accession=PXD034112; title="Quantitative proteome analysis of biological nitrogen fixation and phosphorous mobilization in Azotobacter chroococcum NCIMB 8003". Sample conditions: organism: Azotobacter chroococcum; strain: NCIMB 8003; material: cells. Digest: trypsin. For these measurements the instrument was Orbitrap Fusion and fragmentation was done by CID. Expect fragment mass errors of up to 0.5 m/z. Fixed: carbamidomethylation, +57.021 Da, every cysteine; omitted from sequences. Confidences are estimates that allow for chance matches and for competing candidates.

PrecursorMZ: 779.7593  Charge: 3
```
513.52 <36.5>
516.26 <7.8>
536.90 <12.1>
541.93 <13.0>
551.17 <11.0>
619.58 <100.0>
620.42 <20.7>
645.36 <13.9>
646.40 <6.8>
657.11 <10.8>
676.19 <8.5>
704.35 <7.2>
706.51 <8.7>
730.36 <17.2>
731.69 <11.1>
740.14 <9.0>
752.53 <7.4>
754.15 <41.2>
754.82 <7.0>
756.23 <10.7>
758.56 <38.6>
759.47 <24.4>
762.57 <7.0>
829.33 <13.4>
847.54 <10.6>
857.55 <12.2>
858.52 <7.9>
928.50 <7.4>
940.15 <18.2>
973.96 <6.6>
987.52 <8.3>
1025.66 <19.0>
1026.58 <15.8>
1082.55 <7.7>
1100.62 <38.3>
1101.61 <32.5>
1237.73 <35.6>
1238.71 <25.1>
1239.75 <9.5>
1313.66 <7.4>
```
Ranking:
1. EKADSLSQAGLPDPAVLEIQQK	0.99
PTMs: none
Calculated mass: 2336.2224 Da
Share of listed intensity explained: 70%
Observed mass: 2336.256 Da
Peak annotations: 516.26 -> y4; 645.36 -> y5; 758.56 -> y6; 857.55 -> y7; 928.50 -> y8; 1025.66 -> y9; 513.52 -> y9^2; 1237.73 -> y11; 619.58 -> y11^2; 676.19 -> y12^2; 704.35 -> y13^2; 740.14 -> y14^2; 987.52 -> b10; 1100.62 -> b11; 551.17 -> b11^2; 657.11 -> b13^2; 1082.55 -> b11-H2O; 541.93 -> b11-H2O^2; 646.40 -> y5 M+1; 759.47 -> y6 M+1; 858.52 -> y7 M+1; 1026.58 -> y9 M+1; 1101.61 -> b11 M+1; 1238.71 -> y11 M+1